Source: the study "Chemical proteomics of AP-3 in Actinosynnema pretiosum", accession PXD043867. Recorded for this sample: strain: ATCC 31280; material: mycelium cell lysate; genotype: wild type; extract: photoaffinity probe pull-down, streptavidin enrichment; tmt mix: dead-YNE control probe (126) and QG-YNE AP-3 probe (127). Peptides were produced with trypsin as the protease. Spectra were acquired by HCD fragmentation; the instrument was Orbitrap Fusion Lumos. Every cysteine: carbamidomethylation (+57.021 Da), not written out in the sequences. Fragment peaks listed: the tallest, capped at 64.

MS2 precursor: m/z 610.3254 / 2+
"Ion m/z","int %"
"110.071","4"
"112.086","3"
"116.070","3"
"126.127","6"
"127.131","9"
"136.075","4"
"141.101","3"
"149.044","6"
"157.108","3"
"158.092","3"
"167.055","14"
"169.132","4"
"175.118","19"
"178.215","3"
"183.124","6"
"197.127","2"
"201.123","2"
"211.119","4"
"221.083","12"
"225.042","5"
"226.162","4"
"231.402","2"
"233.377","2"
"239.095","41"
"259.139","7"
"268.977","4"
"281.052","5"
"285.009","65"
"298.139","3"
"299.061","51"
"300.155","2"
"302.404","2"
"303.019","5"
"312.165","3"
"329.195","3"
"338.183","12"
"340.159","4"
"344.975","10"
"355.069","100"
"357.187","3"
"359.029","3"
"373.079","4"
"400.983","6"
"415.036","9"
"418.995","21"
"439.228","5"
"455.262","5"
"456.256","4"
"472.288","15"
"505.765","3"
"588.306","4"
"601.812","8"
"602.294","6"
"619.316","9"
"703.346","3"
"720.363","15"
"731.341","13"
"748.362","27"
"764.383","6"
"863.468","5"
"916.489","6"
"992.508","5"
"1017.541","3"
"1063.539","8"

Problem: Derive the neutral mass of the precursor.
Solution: The m/z less the proton mass (1.00728), all multiplied by 2, is 1218.636 Da.

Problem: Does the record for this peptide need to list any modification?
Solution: None.

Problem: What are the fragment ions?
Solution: 175.12 = y1; 472.29 = y4; 764.38 = y6; 863.47 = y7; 992.51 = y8; 1063.54 = y9; 357.19 = b3; 456.26 = b4; 619.32 = b5; 748.36 = b6; 157.11 = y1-H2O; 158.09 = y1-NH3; 259.14 = y2-NH3; 455.26 = y4-NH3; 211.12 = b2-NH3; 340.16 = b3-NH3; 439.23 = b4-NH3; 602.29 = b5-NH3; 731.34 = b6-NH3; 329.20 = a3; 720.36 = a6; 601.81 = precursor-NH3^2; 300.16 = int AEV; 112.09 = imm R-NH3; 136.08 = imm Y

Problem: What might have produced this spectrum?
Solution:
1) RAEVYEPVTR - high

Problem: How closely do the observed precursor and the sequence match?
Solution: The calculated value is m/z 610.3251, and the resulting error is +0.5 ppm.